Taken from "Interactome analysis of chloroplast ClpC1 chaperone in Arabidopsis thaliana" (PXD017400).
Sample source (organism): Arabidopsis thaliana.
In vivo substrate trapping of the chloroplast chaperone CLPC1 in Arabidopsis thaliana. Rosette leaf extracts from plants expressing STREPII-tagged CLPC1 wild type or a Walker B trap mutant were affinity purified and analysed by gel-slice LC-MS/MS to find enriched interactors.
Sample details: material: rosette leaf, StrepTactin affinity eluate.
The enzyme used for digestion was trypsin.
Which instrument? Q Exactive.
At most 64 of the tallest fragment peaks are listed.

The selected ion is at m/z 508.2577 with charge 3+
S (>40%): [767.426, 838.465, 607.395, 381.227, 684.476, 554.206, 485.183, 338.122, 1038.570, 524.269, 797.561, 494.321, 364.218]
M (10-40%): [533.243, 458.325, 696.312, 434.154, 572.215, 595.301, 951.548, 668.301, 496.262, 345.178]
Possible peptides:
  C(pam)YFSLAC(cam)LLHPK (75%)
Measured neutral mass: 1521.751 Da
Interpreted peaks: 338.122 b2, 381.227 y3, 485.183 b3, 524.269 internal-C(cam)LLH, 554.206 b4-H2O, 572.215 b4, 607.395 y5, 767.426 y6, 838.465 y7, 951.548 y8, 1038.570 y9